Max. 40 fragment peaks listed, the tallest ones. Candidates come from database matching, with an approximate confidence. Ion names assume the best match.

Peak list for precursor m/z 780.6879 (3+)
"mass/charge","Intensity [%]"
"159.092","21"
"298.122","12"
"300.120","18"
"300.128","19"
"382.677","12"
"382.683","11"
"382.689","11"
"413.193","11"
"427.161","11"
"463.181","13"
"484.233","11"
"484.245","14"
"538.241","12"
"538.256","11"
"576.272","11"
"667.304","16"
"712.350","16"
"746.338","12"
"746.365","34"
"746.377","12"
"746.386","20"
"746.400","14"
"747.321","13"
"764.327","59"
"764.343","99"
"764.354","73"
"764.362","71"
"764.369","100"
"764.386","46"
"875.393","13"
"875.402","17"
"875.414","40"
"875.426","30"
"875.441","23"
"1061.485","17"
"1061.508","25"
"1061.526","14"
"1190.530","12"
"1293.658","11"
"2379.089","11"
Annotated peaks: 538.26 (y4+); 667.30 (y5+); 764.35 (y6+); 382.68 (y6++); 463.18 (b4+); 576.27 (b5+); 746.38 (b7+); 875.41 (b8+); 1061.49 (b9+); 1190.53 (b10+); 746.34 (y6-H2O+); 747.32 (y6-NH3+); 875.39 (y7-NH3+); 300.12 (int PSD); 300.13 (int NGQ); 484.25 (int PSDIA); 159.09 (immonium W)
Candidates, best first:
1. YPSDIAVEWESNGQPENNYK 90%
Molecular formula: C103H146N26O37
Calculated monoisotopic mass: 2339.0342 Da
Precursor error: +3.3 ppm
Intensity explained: 33%
Backbone bonds with an ion: 9 of 19
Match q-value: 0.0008
Neutral mass: 2339.042 Da
Residues the ladder does not order: Y1-D4, A6-V7, S11-Q14, N17-K20

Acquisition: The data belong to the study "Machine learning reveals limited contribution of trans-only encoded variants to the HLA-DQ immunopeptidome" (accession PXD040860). Species: Homo sapiens. Experimental condition: run type: fraction series; strain: IHW09031; material: HLA-homozygous B lymphoblastoid cells; medium: RPMI with 15% fetal bovine serum and sodium pyruvate; extract: HLA-DQ-bound peptides (SPVL3 antibody affinity eluate); fraction: RP-HPLC fraction 21. The samples were not digested with a protease. Data were collected on TripleTOF 5600.